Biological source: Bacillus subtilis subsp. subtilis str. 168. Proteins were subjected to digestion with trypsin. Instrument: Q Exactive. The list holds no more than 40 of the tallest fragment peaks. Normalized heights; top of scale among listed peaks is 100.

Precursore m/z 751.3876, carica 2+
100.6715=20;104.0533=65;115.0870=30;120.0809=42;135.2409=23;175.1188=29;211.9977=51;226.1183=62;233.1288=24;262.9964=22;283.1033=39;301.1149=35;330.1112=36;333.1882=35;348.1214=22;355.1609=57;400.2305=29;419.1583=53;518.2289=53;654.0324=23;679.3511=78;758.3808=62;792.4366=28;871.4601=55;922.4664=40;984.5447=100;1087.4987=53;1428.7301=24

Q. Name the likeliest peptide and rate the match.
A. DTMAVLITEQPQR
ID confidence: high

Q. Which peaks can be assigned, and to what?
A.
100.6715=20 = n/a;104.0533=65 = imm(M);115.0870=30 = n/a;120.0809=42 = n/a;135.2409=23 = n/a;175.1188=29 = y_1+;211.9977=51 = n/a;226.1183=62 = int. QP;233.1288=24 = n/a;262.9964=22 = n/a;283.1033=39 = n/a;301.1149=35 = n/a;330.1112=36 = b_3-H2O+;333.1882=35 = n/a;348.1214=22 = b_3+;355.1609=57 = int. EQP;400.2305=29 = y_3+;419.1583=53 = b_4+;518.2289=53 = b_5+;654.0324=23 = n/a;679.3511=78 = n/a;758.3808=62 = y_6+;792.4366=28 = n/a;871.4601=55 = y_7+;922.4664=40 = n/a;984.5447=100 = y_8+;1087.4987=53 = n/a;1428.7301=24 = n/a

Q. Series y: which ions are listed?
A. y1, y3, y6, y7 and y8.

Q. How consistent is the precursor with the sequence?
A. Calculated m/z 751.3876 implies an error of 0.0 ppm.

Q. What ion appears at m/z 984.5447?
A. m/z 984.5447 represents y_8+, namely the last 8 residues (LITEQPQR), charge 1+.

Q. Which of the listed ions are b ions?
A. b3, b4 and b5.